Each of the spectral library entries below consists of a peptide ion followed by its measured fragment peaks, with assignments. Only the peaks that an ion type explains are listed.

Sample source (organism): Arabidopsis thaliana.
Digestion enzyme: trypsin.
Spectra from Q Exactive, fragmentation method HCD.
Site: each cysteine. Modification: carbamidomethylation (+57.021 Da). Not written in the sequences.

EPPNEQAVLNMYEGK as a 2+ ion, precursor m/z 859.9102
[
129.1026, Intensität 0.26 y1-18
130.0865, Intensität 0.11 y1-17
136.0760, Intensität 0.29 imm Y
147.1132, Intensität 0.18 y1
184.1084, Intensität 0.51 PN-28 internal
186.1244, Intensität 0.13 y2-18
199.1083, Intensität 0.59 a2
204.1349, Intensität 0.64 y2
209.0926, Intensität 0.56 b2-18
212.1035, Intensität 0.71 PN internal
227.1037, Intensität 0.16 b2
228.1353, Intensität 0.18 LN internal
244.0932, Intensität 0.25 NE internal
306.1444, Intensität 0.13 b3-18
315.1672, Intensität 0.39 y3-18
333.1778, Intensität 0.42 y3
341.1459, Intensität 0.82 PNE internal
420.1875, Intensität 0.22 b4-18
469.2040, Intensität 0.34 PNEQ internal
496.2415, Intensität 0.59 y4
540.2399, Intensität 0.16 PNEQA internal
549.2320, Intensität 1.00 b5-18
627.2830, Intensität 0.40 y5
677.2921, Intensität 0.11 b6-18
724.2957, Intensität 0.10 y6-17
741.3256, Intensität 0.59 y6
746.8621, Intensität 0.14 y13^2
748.3271, Intensität 0.49 b7-18
795.3885, Intensität 0.40 y14^2
854.4108, Intensität 0.80 y7
953.4800, Intensität 0.42 y8
1024.5182, Intensität 0.45 y9
1135.5455, Intensität 0.09 y10-17
1152.5775, Intensität 0.14 y10
]
Match probability: 99%

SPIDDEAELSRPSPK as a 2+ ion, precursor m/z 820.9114
[
129.1024, Intensität 0.43 y1-18
147.1133, Intensität 0.07 y1
157.0975, Intensität 1.00 a2
183.1497, Intensität 0.39 PI-28 internal
185.0924, Intensität 0.89 b2
211.1443, Intensität 0.14 PI internal
226.1555, Intensität 0.12 y2-18
244.1662, Intensität 0.50 y2
280.1665, Intensität 0.21 b3-18
298.1768, Intensität 0.31 b3
326.1714, Intensität 0.31 PID internal
360.1046, Intensität 0.07 DDE internal
410.2427, Intensität 0.13 y4-18
413.2037, Intensität 0.44 b4
428.2538, Intensität 0.25 y4
441.1982, Intensität 0.27 PIDD internal
510.2202, Intensität 0.10 b5-18
528.2311, Intensität 0.35 b5
557.2968, Intensität 0.14 y10^2
570.2408, Intensität 0.10 PIDDE internal
584.3525, Intensität 0.25 y5
614.8096, Intensität 0.11 y11^2
639.2662, Intensität 0.11 b6-18
657.2731, Intensität 0.24 b6
671.3852, Intensität 0.62 y6
672.3321, Intensität 0.15 y12^2
728.3173, Intensität 0.10 b7
728.8697, Intensität 0.17 y13^2
768.3953, Intensität 0.07 y14-18^2
768.8840, Intensität 0.07 y14-17^2
777.3950, Intensität 0.50 y14^2
784.4702, Intensität 0.62 y7
811.9065, Intensität 0.28 precursor-18^2
857.3526, Intensität 0.07 b8
895.4958, Intensität 0.07 y8-18
913.5126, Intensität 0.57 y8
984.5484, Intensität 0.66 y9
1113.5941, Intensität 0.32 y10
1213.5663, Intensität 0.08 b11
1228.6188, Intensität 0.21 y11
1343.6476, Intensität 0.30 y12
]
Match probability: 99%

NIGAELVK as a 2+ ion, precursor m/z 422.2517
[
102.0553, Intensität 0.05 imm E
129.1026, Intensität 0.21 y1-18
130.0865, Intensität 0.18 y1-17
147.1132, Intensität 0.29 y1
200.1400, Intensität 1.00 a2
211.1078, Intensität 0.03 b2-17
228.1349, Intensität 0.07 b2
246.1818, Intensität 0.20 y2
258.1090, Intensität 0.42 GAE internal
314.1722, Intensität 0.03 AEL internal
359.2662, Intensität 0.11 y3
371.1930, Intensität 0.31 IGAE internal
488.3076, Intensität 0.04 y4
559.3446, Intensität 0.04 y5
616.3676, Intensität 0.47 y6
]
Match probability: 99%

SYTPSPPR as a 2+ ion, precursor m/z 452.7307
[
136.0760, Intensität 0.18 imm Y
157.0974, Intensität 0.09 PS-28 internal
158.0921, Intensität 0.06 y1-17
175.1195, Intensität 0.25 y1
185.0917, Intensität 0.07 PS internal
223.1083, Intensität 1.00 a2
251.1034, Intensität 0.26 b2
272.1718, Intensität 0.05 y2
277.1587, Intensität 0.18 y5^2
318.6777, Intensität 0.04 y6-18^2
352.1509, Intensität 0.04 b3
352.1989, Intensität 0.15 y3-17
369.2251, Intensität 0.29 y3
456.2575, Intensität 0.32 y4
535.3018, Intensität 0.06 y5-18
553.3110, Intensität 0.78 y5
654.3600, Intensität 0.18 y6
]
Match probability: 99%

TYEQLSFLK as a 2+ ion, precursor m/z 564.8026
[
101.0713, Intensität 0.06 imm Q
120.0811, Intensität 0.37 imm F
129.1026, Intensität 0.11 y1-18
130.0867, Intensität 0.05 y1-17
136.0760, Intensität 0.28 imm Y
147.1130, Intensität 0.10 y1
173.1286, Intensität 0.03 LS-28 internal
183.1130, Intensität 0.03 LS-18 internal
201.1238, Intensität 0.70 LS internal
235.1086, Intensität 0.04 SF internal
237.1238, Intensität 1.00 a2
240.0983, Intensität 0.06 EQ-18 internal
258.1096, Intensität 0.05 EQ internal
260.1974, Intensität 0.07 y2
265.1188, Intensität 0.15 b2
293.1128, Intensität 0.03 YE internal
330.1810, Intensität 0.03 LSF-18 internal
348.1924, Intensität 0.02 LSF internal
407.2650, Intensität 0.08 y3
494.2994, Intensität 0.16 y4
607.3854, Intensität 0.10 y5
718.4074, Intensität 0.06 y6-17
735.4451, Intensität 0.09 y6
846.4747, Intensität 0.06 y7-18
864.4843, Intensität 0.29 y7
1027.5449, Intensität 0.03 y8
]
Match probability: 99%